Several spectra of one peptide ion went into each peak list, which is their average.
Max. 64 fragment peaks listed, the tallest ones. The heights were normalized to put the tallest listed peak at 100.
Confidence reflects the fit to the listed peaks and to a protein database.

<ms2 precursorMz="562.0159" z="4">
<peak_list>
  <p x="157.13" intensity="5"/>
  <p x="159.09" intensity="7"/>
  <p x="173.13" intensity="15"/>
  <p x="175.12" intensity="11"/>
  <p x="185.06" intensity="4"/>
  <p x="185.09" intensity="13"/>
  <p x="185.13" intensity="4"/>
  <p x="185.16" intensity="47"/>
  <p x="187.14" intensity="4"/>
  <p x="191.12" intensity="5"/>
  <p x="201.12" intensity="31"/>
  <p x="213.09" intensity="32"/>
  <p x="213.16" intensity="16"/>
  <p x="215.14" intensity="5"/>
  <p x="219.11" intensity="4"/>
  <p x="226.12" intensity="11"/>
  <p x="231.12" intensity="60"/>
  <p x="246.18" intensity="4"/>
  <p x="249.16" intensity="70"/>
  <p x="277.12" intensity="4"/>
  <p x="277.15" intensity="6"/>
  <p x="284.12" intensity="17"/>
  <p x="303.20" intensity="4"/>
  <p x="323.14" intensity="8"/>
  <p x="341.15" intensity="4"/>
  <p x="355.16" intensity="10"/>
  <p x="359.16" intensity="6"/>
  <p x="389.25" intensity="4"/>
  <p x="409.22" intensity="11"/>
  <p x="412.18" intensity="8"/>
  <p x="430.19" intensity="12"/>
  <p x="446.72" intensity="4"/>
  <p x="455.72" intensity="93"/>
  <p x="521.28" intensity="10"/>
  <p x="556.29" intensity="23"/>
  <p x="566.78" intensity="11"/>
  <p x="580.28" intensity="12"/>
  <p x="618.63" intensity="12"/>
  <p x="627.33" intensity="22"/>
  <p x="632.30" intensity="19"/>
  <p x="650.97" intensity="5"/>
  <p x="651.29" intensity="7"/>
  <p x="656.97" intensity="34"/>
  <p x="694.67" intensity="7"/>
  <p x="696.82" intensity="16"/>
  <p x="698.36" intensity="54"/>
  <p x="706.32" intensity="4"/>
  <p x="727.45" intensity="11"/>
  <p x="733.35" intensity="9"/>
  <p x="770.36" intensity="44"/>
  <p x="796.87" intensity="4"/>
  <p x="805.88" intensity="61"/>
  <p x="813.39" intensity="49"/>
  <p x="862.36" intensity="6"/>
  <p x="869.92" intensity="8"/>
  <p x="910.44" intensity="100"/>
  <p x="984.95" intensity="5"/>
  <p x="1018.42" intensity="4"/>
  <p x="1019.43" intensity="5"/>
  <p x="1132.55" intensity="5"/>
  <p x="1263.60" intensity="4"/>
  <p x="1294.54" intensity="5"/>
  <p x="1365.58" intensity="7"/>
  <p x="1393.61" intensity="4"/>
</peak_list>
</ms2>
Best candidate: YIN[Deamidated]DKAFEMGWRPDMSGVK [99%]
Formula: C100H149N25O30S2
Taxon: Escherichia coli
Residues the ladder does not order: G10-R12, P13-D14, M15-S16, V18-K19
Labelled peaks: y2 = 246.18 | y3 = 303.20 | y5 = 521.28 | y7 = 733.35 | y10 = 1132.55 | y10^2+ = 566.78 | y11 = 1263.60 | y11^2+ = 632.30 | y12^2+ = 696.82 | y13^2+ = 770.36 | y14^2+ = 805.88 | y15^2+ = 869.92 | y15^3+ = 580.28 | y16^3+ = 618.63 | y17^2+ = 984.95 | y17^3+ = 656.97 | y18^3+ = 694.67 | b2 = 277.15 | b13-17^2+ = 796.87 | a2 = 249.16 | int(N[Deamidated]DK) = 359.16 | int(N[Deamidated]DKA) = 430.19 | imm W = 159.09

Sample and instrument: Biological source: Escherichia coli. Fragmentation by HCD.